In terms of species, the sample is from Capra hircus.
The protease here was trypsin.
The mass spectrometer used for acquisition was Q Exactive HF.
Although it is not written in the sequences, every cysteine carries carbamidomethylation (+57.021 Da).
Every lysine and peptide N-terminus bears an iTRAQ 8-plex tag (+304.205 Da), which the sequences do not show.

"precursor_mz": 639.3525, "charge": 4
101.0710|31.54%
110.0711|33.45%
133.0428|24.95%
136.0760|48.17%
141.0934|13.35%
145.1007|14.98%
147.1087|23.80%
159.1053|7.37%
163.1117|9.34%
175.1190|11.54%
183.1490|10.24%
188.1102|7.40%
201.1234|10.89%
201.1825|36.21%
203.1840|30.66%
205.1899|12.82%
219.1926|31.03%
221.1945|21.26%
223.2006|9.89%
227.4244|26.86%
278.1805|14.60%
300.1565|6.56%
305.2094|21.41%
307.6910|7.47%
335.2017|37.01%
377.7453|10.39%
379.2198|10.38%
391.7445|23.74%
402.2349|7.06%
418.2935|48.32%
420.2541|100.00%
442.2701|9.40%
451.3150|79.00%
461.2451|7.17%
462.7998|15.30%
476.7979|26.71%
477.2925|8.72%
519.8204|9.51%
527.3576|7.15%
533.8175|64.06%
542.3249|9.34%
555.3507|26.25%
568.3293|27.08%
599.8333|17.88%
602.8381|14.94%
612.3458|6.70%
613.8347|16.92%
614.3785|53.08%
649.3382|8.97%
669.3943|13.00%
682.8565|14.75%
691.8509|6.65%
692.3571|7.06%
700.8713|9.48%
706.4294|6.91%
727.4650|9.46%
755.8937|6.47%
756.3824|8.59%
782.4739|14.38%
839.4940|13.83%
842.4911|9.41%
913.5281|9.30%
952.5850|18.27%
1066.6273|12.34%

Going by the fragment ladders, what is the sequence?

Precursor m/z 639.3525, charge 4+, neutral mass 2553.381 Da.

Series: y; read from: C-terminus; start: water plus a proton (19.018):
y1 451.3150: +432.2972 = K(+304.21)
y2 614.3785: +163.0635 = Y
y3 727.4650: +113.0865 = L/I
y4 842.4911: +115.0261 = D
y5 913.5281: +71.0370 = A
Intact peptide (MH+) less the final y ion: 1640.86 = an unassigned stretch

b ladder, starting at 1.007 for a proton, read from the N-terminus:
b1 418.2935: +417.2862 = L/I with the terminal +304.21
b2 555.3507: +137.0572 = H
b3 669.3943: +114.0436 = N
b4 782.4739: +113.0796 = L/I
b5 839.4940: +57.0201 = G
b6 952.5850: +113.0910 = L/I
b7 1066.6273: +114.0423 = N

Across the two ladders, b 1066.6273 to the complement of y 913.5281: 575.24 = an unassigned stretch

Putting the steps together: LHNLGLN<575.24>ADLYK. This is not a full sequence. Leu and Ile weigh the same, so both are written L.

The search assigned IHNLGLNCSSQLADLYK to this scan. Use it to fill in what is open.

- C[Carbamidomethyl]SSQL: calculated 575.237, observed 575.24
Total: 2553.383 Da calculated, 2553.381 Da from the precursor.

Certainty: 0.99
What each peak is: 420.25 -> b5++, 451.32 -> y1, 533.82 -> b7++, 614.38 -> y2, 418.29 -> b1, 136.08 -> imm. Y, 335.20 -> b3++, 110.07 -> imm. H, 101.07 -> imm. Q, 476.80 -> b6++, 555.35 -> b2, 133.04 -> imm. C(cam), 391.74 -> b4++, 305.21 -> whole tag, 952.59 -> b6, 613.83 -> b8++, 278.18 -> b2++, 782.47 -> b4, 839.49 -> b5, 669.39 -> b3, 1066.63 -> b7, 700.87 -> b10++, 727.47 -> y3, 842.49 -> y4, 913.53 -> y5, 756.38 -> b11-NH3++, 307.69 -> y2++, 527.36 -> a2, 692.36 -> b10-NH3++, 612.35 -> y8-H2O++, 691.85 -> b10-H2O++, 300.16 -> internal LAD, 755.89 -> b11-H2O++